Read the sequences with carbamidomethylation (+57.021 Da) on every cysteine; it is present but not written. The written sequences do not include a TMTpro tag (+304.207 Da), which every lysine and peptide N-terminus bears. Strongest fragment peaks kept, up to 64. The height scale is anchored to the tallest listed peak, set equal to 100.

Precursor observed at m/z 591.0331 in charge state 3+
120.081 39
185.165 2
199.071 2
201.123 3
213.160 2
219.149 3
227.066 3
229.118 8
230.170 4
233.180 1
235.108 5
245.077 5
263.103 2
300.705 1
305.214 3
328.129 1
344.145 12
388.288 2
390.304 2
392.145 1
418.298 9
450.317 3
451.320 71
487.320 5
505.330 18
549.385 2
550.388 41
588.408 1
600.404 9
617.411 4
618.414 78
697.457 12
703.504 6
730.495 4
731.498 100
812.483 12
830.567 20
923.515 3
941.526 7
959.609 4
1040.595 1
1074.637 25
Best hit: LSLIVEDFVK 0.99
Elemental formula: C71[13C]14H141N13[15N]4O22
Mass error: -0.8 ppm
Explained intensity: 95%
Bonds covered: 9 of 9
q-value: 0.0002
Species: Rattus norvegicus
Measured neutral mass: 1770.077 Da
Fragment annotation: b4 (731.498), b3 (618.414), y1 (451.320), y2 (550.388), Imm-F (120.081), b7 (1074.637), b5 (830.567), b2 (505.330), y3 (697.457), internal VED (344.145), y4 (812.483), b1 (418.298), b3-18 (600.404), internal VE (229.118), y5 (941.526), a4 (703.504), internal DF-28 (235.108), internal ED (245.077), b2-18 (487.320), b6 (959.609), internal SL (201.123), intact tag (305.214), internal ED-18 (227.066), y5-18 (923.515), internal DF (263.103), internal IV-28 (185.165), a1 (390.304), internal IV (213.160), y6 (1040.595), internal EDF (392.145)

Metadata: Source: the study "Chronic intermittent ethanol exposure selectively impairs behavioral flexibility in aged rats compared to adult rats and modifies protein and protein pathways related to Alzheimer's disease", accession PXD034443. The specimen is from Rattus norvegicus. Conditions of this sample: material: hippocampus; time: young adult (8 weeks old at start); tmt mix: ethanol gavage and water gavage rats; fraction: 13. Protein cleavage by trypsin. For these measurements the instrument was Q Exactive HF.